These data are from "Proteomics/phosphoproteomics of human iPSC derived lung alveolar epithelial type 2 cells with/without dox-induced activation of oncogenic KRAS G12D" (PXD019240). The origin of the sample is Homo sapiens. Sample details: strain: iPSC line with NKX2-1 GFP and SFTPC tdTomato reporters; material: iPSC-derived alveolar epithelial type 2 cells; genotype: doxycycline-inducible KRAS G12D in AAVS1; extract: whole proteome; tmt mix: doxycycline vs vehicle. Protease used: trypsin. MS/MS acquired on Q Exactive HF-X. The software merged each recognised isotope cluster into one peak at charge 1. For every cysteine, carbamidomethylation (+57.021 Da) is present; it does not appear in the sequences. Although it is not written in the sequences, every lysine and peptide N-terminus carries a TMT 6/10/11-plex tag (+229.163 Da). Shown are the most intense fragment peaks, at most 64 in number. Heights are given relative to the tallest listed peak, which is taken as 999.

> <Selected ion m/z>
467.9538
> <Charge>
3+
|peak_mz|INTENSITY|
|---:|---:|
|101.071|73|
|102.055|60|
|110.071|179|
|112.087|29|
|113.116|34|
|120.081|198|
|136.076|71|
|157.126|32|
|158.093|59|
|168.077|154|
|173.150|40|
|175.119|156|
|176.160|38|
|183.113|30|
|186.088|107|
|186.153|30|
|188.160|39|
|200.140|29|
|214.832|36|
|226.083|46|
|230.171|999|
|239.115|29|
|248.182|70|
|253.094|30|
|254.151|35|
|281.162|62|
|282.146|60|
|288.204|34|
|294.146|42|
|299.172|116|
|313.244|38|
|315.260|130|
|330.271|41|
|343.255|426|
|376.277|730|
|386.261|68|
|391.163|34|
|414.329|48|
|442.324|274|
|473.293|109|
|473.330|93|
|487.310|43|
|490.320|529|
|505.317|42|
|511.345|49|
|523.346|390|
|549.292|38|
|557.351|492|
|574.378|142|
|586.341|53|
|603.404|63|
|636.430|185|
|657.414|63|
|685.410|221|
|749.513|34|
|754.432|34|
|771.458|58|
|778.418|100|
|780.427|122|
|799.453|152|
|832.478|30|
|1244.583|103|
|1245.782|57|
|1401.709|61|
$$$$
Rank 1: LVDQNLNK - confident
Mods: only the fixed ones | Precursor error: +0.2 ppm | Matched intensity: 55% | Bonds covered: 7 of 7 | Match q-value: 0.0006 | Protein: SWI/SNF-related matrix-associated actin-dependent regulator of chromatin subfamily A member 5 (SMARCA5, O60264)
Marked peaks:
101.071	Imm-Q
230.171	whole tag
315.260	a1
343.255	b1
376.277	y1
414.329	a2
442.324	b2
473.293	y2-NH3
490.320	y2
557.351	b3
603.404	y3
657.414	a4
685.410	b4
771.458	a5
799.453	b5